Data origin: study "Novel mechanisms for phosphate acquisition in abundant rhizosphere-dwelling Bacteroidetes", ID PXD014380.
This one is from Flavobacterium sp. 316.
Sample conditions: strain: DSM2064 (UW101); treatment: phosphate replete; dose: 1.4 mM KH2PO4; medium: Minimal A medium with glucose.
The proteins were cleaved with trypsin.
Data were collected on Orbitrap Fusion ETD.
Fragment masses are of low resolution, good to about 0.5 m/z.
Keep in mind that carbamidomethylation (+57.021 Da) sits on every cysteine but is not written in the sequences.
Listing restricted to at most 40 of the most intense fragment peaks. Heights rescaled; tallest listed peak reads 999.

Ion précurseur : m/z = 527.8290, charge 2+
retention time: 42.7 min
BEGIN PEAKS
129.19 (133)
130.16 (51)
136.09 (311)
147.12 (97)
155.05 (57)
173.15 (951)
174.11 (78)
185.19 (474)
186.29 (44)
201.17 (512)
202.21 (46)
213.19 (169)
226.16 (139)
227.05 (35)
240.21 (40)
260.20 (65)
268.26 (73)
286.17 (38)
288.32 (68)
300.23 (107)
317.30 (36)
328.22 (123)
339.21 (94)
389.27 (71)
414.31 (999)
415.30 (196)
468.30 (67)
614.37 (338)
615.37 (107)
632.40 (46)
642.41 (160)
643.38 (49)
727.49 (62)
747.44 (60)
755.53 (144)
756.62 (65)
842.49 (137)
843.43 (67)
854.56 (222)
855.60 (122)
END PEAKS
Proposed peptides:
* TVVIIDPGIK: confident, 99%
Modifications: none | Molecular formula: C49H87N11O14 | Calculated monoisotopic mass: 1053.6434 Da | Precursor mass error: +0.0 ppm | Share of listed intensity explained: 59% | Bond coverage: 7 of 9 | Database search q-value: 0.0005 | Stretches of unproven order: T1-V2, I5-D6
Peak assignments:
- 129.19: y1-H2O
- 147.12: y1
- 173.15: a2
- 201.17: b2
- 260.20: y2
- 300.23: b3
- 317.30: y3
- 414.31: y4
- 415.30: y4 13C
- 468.30: y9-H2O++
- 642.41: y6
- 643.38: y6 13C
- 755.53: y7
- 756.62: y7 13C
- 854.56: y8
- 855.60: y8 13C